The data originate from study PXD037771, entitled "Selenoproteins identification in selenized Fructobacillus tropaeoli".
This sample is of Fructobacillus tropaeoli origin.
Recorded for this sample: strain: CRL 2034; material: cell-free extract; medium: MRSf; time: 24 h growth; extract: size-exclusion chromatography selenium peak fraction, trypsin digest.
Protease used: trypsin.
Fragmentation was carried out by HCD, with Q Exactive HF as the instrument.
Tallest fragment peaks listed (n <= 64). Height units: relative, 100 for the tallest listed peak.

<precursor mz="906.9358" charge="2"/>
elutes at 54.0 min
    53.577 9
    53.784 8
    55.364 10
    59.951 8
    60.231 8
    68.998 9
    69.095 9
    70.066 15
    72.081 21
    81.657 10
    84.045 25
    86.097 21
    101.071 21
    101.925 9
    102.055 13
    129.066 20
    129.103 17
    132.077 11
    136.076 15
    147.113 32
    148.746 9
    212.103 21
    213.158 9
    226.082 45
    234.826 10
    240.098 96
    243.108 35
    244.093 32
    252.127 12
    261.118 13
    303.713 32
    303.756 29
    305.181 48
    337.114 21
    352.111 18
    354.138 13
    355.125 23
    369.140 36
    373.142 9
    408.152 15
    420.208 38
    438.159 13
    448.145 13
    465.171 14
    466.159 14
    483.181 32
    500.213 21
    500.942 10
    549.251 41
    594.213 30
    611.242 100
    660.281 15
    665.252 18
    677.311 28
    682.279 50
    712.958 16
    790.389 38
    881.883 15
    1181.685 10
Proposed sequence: [Gln->pyro-Glu]-QQENQAELVLQEDGTK (prob. 99%)
Modifications: cyclisation to pyroglutamate on the N-terminus
Formula: C75H121N21O31
Theoretical neutral mass: 1811.8537 Da
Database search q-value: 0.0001
Source protein: Trigger factor (tig, A0A3F3GZ32)
Location: 145-160
Protein's organism: Fructobacillus tropaeoli
Observed mass: 1811.857 Da
Order taken from the database: Q1-Q2, E7-V9, G14-T15
Ions assigned:
mz,ion
611.242,b5
240.098,b2
682.279,b6
305.181,y3
226.082,EN-H2O internal
549.251,y5
790.389,y7
420.208,y4
369.140,b3
243.108,NQ internal
244.093,EN internal
483.181,b4
147.113,y1
594.213,b5-NH3
677.311,y6
84.045,a1
86.097,imm. L/I
500.213,QENQ internal
101.071,imm. Q
72.081,imm. V
212.103,a2
665.252,b6-NH3
352.111,b3-NH3
129.103,y1-H2O
660.281,y6-NH3
465.171,b4-H2O
466.159,b4-NH3
102.055,imm. E
213.158,LV internal